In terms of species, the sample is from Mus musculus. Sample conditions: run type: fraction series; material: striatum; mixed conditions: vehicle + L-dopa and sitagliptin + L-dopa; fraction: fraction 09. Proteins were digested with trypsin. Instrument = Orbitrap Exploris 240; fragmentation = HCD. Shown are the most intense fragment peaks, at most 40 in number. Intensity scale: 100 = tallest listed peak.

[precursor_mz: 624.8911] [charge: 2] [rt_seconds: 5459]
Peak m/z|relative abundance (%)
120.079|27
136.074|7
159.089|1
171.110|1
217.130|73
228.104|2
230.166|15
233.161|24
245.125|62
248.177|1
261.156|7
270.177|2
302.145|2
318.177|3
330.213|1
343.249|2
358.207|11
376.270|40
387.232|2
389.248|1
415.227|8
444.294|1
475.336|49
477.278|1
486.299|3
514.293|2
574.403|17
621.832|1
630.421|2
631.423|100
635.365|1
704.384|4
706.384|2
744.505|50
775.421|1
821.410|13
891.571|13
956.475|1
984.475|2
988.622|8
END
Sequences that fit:
  FIPFIGVVK[+229.1629]	99%
PTMs: a TMT 6/10/11-plex tag on K9
Bond coverage: 7 of 8
Measured neutral mass: 1247.768 Da
Order not fixed by the main ion series: F1-I2
Identified fragments: 120.079 -> imm F | 171.110 -> int. IG | 217.130 -> int. PF-CO | 230.166 -> tag ion | 233.161 -> a2 | 245.125 -> int. PF | 261.156 -> b2 | 270.177 -> int. IGV | 318.177 -> int. FIG | 330.213 -> a3 | 358.207 -> b3 | 376.270 -> y1 | 415.227 -> int. PFIG | 475.336 -> y2 | 486.299 -> y7-NH3^2 | 514.293 -> int. PFIGV | 574.403 -> y3 | 631.423 -> y4 | 744.505 -> y5 | 891.571 -> y6 | 988.622 -> y7